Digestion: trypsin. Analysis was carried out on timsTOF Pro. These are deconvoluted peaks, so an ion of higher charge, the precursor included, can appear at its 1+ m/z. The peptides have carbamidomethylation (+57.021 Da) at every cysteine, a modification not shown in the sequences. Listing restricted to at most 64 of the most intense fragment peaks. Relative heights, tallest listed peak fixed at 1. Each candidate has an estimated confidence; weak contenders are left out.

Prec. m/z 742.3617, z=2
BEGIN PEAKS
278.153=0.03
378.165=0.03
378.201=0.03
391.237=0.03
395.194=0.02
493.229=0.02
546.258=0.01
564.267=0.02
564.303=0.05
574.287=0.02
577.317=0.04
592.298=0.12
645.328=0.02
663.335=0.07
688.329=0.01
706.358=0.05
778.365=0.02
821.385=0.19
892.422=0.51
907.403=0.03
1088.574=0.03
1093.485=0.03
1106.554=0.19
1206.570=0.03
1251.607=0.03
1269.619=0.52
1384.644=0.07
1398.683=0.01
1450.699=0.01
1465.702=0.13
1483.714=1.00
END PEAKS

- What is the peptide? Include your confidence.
  VDYK[+86.0368]ADEWLMK (0.90)

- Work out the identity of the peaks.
  y2 (278.153) | y3 (391.237) | y4 (577.317) | y5 (706.358) | y6 (821.385) | y7 (892.422) | y8 (1106.554) | y9 (1269.619) | y10 (1384.644) | b3 (378.165) | b4 (592.298) | b5 (663.335) | b6 (778.365) | b7 (907.403) | b8 (1093.485) | b9 (1206.570) | y9-H2O (1251.607) | b4-H2O (574.287) | b5-H2O (645.328) | a4 (564.303) | p (1483.714) | internal YK[+86.0368] (378.201) | internal DYK[+86.0368] (493.229) | internal DYK[+86.0368]A (564.267)

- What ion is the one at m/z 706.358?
  m/z 706.358 is due to y5, that is, the last 5 residues (EWLMK), charge 1+.

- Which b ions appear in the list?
  b3, b4, b5, b6, b7, b8 and b9.